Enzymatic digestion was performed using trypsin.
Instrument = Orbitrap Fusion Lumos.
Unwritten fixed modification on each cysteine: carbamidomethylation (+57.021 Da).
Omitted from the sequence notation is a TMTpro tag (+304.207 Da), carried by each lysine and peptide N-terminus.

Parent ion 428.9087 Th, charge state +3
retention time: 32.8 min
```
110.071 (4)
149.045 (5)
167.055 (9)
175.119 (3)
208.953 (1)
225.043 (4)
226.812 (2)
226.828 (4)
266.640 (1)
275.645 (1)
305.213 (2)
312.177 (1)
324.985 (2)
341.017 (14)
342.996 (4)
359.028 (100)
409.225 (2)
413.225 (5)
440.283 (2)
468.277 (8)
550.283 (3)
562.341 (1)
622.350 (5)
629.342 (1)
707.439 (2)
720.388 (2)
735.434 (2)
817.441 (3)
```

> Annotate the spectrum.
175.119 [y1 +R], 312.177 [y2 +H], 413.225 [y3 +T], 550.283 [y4 +H], 275.645 [y4++], 720.388 [y6 +GL], 817.441 [y7 +P], 409.225 [y7++], 468.277 [b1 +Y], 622.350 [b3 +PG], 735.434 [b4 +L], 266.640 [y4-H2O++], 440.283 [a1], 707.439 [a4], 110.071 [H immonium], 305.213 [whole tag]

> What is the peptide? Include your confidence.
YPGLHTHR (99%)